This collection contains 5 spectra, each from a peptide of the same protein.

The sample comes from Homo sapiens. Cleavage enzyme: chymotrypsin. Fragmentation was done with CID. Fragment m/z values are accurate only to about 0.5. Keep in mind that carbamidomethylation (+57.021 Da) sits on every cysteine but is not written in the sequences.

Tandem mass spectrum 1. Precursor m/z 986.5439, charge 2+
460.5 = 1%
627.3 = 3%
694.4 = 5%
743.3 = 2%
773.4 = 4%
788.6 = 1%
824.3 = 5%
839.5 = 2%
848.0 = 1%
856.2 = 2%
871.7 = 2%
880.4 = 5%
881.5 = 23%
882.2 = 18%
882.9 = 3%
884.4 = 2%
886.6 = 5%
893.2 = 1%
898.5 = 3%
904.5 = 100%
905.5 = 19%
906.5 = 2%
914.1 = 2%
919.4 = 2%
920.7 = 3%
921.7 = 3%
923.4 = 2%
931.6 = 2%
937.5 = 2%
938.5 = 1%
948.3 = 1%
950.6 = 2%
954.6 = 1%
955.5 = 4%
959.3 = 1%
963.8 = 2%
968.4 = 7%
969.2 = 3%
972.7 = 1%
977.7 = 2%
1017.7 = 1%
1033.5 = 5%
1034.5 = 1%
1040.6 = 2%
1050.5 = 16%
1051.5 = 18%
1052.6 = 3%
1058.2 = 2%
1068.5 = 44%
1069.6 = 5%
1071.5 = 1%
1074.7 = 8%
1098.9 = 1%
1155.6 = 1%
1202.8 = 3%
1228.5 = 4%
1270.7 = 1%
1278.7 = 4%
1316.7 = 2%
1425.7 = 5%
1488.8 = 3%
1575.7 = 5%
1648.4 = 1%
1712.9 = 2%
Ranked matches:
  LVLASGDNQGIPIM[Oxidation]SSIKL, 0.99
Assigned peaks:
460.5 = 1% unassigned
627.3 = 3% unassigned
694.4 = 5% y6
743.3 = 2% unassigned
773.4 = 4% unassigned
788.6 = 1% unassigned
824.3 = 5% unassigned
839.5 = 2% unassigned
848.0 = 1% unassigned
856.2 = 2% unassigned
871.7 = 2% unassigned
880.4 = 5% unassigned
881.5 = 23% b9-17
882.2 = 18% unassigned
882.9 = 3% unassigned
884.4 = 2% unassigned
886.6 = 5% y8-18
893.2 = 1% unassigned
898.5 = 3% b9
904.5 = 100% y8
905.5 = 19% y8 iso1
906.5 = 2% unassigned
914.1 = 2% unassigned
919.4 = 2% unassigned
920.7 = 3% unassigned
921.7 = 3% unassigned
923.4 = 2% unassigned
931.6 = 2% unassigned
937.5 = 2% b10-18
938.5 = 1% b10-18 iso1
948.3 = 1% unassigned
950.6 = 2% unassigned
954.6 = 1% unassigned
955.5 = 4% b10
959.3 = 1% unassigned
963.8 = 2% unassigned
968.4 = 7% unassigned
969.2 = 3% unassigned
972.7 = 1% unassigned
977.7 = 2% unassigned
1017.7 = 1% unassigned
1033.5 = 5% unassigned
1034.5 = 1% unassigned
1040.6 = 2% a11
1050.5 = 16% b11-18
1051.5 = 18% b11-17
1052.6 = 3% b11-17 iso1
1058.2 = 2% unassigned
1068.5 = 44% b11
1069.6 = 5% b11 iso1
1071.5 = 1% unassigned
1074.7 = 8% y10
1098.9 = 1% unassigned
1155.6 = 1% unassigned
1202.8 = 3% y11
1228.5 = 4% unassigned
1270.7 = 1% unassigned
1278.7 = 4% b13
1316.7 = 2% y12
1425.7 = 5% b14
1488.8 = 3% y14
1575.7 = 5% y15
1648.4 = 1% unassigned
1712.9 = 2% b17

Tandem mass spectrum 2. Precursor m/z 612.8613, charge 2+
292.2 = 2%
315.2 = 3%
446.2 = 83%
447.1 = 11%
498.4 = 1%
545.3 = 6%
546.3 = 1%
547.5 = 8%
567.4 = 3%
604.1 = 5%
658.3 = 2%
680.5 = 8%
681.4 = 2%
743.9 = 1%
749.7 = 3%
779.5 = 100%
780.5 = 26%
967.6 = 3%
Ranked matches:
  TRPVILVPGCL, 0.99
Assigned peaks:
292.2 = 2% y2
315.2 = 3% unassigned
446.2 = 83% y4
447.1 = 11% y4 iso1
498.4 = 1% unassigned
545.3 = 6% y5
546.3 = 1% y5 iso1
547.5 = 8% b10^2
567.4 = 3% b5
604.1 = 5% p-18^2
658.3 = 2% y6
680.5 = 8% b6
681.4 = 2% b6 iso1
743.9 = 1% unassigned
749.7 = 3% unassigned
779.5 = 100% b7
780.5 = 26% b7 iso1
967.6 = 3% y9

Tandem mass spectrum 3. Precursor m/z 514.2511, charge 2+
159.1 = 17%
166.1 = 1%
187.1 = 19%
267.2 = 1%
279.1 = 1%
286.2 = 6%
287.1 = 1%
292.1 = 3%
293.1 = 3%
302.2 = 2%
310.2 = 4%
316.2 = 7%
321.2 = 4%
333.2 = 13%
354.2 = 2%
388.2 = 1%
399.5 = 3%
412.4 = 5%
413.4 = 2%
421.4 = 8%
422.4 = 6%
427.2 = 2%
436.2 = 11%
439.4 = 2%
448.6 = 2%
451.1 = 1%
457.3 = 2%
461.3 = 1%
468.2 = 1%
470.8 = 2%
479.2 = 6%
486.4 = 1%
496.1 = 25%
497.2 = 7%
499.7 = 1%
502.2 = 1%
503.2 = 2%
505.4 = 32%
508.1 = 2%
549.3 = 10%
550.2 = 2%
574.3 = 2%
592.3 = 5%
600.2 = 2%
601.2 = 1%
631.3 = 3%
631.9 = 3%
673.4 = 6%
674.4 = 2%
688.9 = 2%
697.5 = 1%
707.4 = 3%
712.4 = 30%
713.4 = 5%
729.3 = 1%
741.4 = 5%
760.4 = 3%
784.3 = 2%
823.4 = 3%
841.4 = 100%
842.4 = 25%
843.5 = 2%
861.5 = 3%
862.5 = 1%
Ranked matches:
  SVEYLDSSK, 0.99
Assigned peaks:
159.1 = 17% a2
166.1 = 1% unassigned
187.1 = 19% b2
267.2 = 1% unassigned
279.1 = 1% unassigned
286.2 = 6% unassigned
287.1 = 1% unassigned
292.1 = 3% unassigned
293.1 = 3% unassigned
302.2 = 2% unassigned
310.2 = 4% unassigned
316.2 = 7% b3
321.2 = 4% y3
333.2 = 13% unassigned
354.2 = 2% unassigned
388.2 = 1% unassigned
399.5 = 3% unassigned
412.4 = 5% unassigned
413.4 = 2% unassigned
421.4 = 8% y7^2
422.4 = 6% unassigned
427.2 = 2% unassigned
436.2 = 11% y4
439.4 = 2% unassigned
448.6 = 2% unassigned
451.1 = 1% unassigned
457.3 = 2% unassigned
461.3 = 1% unassigned
468.2 = 1% unassigned
470.8 = 2% unassigned
479.2 = 6% b4
486.4 = 1% unassigned
496.1 = 25% unassigned
497.2 = 7% unassigned
499.7 = 1% unassigned
502.2 = 1% unassigned
503.2 = 2% unassigned
505.4 = 32% p-18^2
508.1 = 2% unassigned
549.3 = 10% y5
550.2 = 2% y5 iso1
574.3 = 2% b5-18
592.3 = 5% b5
600.2 = 2% unassigned
601.2 = 1% unassigned
631.3 = 3% unassigned
631.9 = 3% unassigned
673.4 = 6% unassigned
674.4 = 2% unassigned
688.9 = 2% unassigned
697.5 = 1% unassigned
707.4 = 3% b6
712.4 = 30% y6
713.4 = 5% y6 iso1
729.3 = 1% unassigned
741.4 = 5% unassigned
760.4 = 3% unassigned
784.3 = 2% unassigned
823.4 = 3% y7-18
841.4 = 100% y7
842.4 = 25% y7 iso1
843.5 = 2% unassigned
861.5 = 3% unassigned
862.5 = 1% unassigned

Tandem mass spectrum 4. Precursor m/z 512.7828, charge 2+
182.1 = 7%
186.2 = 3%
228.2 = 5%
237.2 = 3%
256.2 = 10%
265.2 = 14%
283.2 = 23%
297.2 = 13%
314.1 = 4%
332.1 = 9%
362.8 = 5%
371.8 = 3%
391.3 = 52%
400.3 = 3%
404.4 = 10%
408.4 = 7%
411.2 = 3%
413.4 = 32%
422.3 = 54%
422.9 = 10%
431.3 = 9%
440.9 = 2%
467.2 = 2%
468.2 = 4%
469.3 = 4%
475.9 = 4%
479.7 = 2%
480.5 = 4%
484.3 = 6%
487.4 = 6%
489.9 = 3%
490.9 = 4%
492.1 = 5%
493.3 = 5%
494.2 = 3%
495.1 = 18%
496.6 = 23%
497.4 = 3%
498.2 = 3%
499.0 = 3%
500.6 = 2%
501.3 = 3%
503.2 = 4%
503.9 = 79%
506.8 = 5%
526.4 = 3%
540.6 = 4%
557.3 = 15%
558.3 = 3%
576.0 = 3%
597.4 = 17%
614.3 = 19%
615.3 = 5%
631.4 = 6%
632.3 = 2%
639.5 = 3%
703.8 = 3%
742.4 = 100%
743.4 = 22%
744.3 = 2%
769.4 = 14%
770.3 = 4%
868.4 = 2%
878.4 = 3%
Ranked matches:
  RVPGFGKTY, 0.99
Assigned peaks:
182.1 = 7% y1
186.2 = 3% unassigned
228.2 = 5% a2
237.2 = 3% unassigned
256.2 = 10% b2
265.2 = 14% y2-18
283.2 = 23% y2
297.2 = 13% unassigned
314.1 = 4% unassigned
332.1 = 9% unassigned
362.8 = 5% unassigned
371.8 = 3% unassigned
391.3 = 52% unassigned
400.3 = 3% unassigned
404.4 = 10% unassigned
408.4 = 7% unassigned
411.2 = 3% y3
413.4 = 32% b8-18^2
422.3 = 54% b8^2
422.9 = 10% unassigned
431.3 = 9% unassigned
440.9 = 2% unassigned
467.2 = 2% unassigned
468.2 = 4% y4
469.3 = 4% unassigned
475.9 = 4% unassigned
479.7 = 2% unassigned
480.5 = 4% unassigned
484.3 = 6% unassigned
487.4 = 6% unassigned
489.9 = 3% unassigned
490.9 = 4% unassigned
492.1 = 5% unassigned
493.3 = 5% unassigned
494.2 = 3% unassigned
495.1 = 18% unassigned
496.6 = 23% unassigned
497.4 = 3% unassigned
498.2 = 3% unassigned
499.0 = 3% unassigned
500.6 = 2% unassigned
501.3 = 3% unassigned
503.2 = 4% unassigned
503.9 = 79% p-18^2
506.8 = 5% unassigned
526.4 = 3% unassigned
540.6 = 4% unassigned
557.3 = 15% b5
558.3 = 3% b5 iso1
576.0 = 3% unassigned
597.4 = 17% b6-17 or y5-18
614.3 = 19% b6
615.3 = 5% unassigned
631.4 = 6% unassigned
632.3 = 2% unassigned
639.5 = 3% unassigned
703.8 = 3% unassigned
742.4 = 100% b7
743.4 = 22% b7 iso1
744.3 = 2% unassigned
769.4 = 14% y7
770.3 = 4% y7 iso1
868.4 = 2% y8
878.4 = 3% unassigned

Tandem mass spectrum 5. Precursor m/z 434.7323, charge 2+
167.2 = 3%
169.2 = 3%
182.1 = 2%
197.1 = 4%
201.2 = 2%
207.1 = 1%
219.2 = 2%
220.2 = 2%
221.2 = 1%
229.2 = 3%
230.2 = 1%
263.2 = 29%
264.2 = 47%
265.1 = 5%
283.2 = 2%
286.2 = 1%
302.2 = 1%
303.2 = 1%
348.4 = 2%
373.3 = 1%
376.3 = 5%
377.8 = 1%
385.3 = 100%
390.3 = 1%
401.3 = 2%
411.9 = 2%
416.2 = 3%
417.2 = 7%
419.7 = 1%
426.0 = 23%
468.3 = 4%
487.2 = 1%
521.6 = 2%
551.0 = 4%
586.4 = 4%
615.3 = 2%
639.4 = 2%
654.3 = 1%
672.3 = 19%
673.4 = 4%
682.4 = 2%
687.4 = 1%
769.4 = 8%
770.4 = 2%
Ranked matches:
  VPGFGKTY, 0.99
Assigned peaks:
167.2 = 3% unassigned
169.2 = 3% a2
182.1 = 2% unassigned
197.1 = 4% b2
201.2 = 2% unassigned
207.1 = 1% unassigned
219.2 = 2% unassigned
220.2 = 2% unassigned
221.2 = 1% unassigned
229.2 = 3% unassigned
230.2 = 1% unassigned
263.2 = 29% unassigned
264.2 = 47% unassigned
265.1 = 5% unassigned
283.2 = 2% unassigned
286.2 = 1% unassigned
302.2 = 1% unassigned
303.2 = 1% unassigned
348.4 = 2% unassigned
373.3 = 1% unassigned
376.3 = 5% y7-18^2
377.8 = 1% unassigned
385.3 = 100% y7^2
390.3 = 1% unassigned
401.3 = 2% unassigned
411.9 = 2% unassigned
416.2 = 3% unassigned
417.2 = 7% unassigned
419.7 = 1% unassigned
426.0 = 23% p-18^2
468.3 = 4% y4
487.2 = 1% unassigned
521.6 = 2% unassigned
551.0 = 4% unassigned
586.4 = 4% b6
615.3 = 2% unassigned
639.4 = 2% unassigned
654.3 = 1% unassigned
672.3 = 19% y6
673.4 = 4% y6 iso1
682.4 = 2% unassigned
687.4 = 1% unassigned
769.4 = 8% y7
770.4 = 2% y7 iso1

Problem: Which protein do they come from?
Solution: Phosphatidylcholine-sterol acyltransferase (LCAT, P04180).

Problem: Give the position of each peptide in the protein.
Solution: TRPVILVPGCL (46-56), RVPGFGKTY (123-131), VPGFGKTY (124-131), SVEYLDSSK (132-140), LVLASGDNQGIPIMSSIKL (245-263).

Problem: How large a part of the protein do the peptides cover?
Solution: The coverage comes to 48 of 440 residues, or 11%.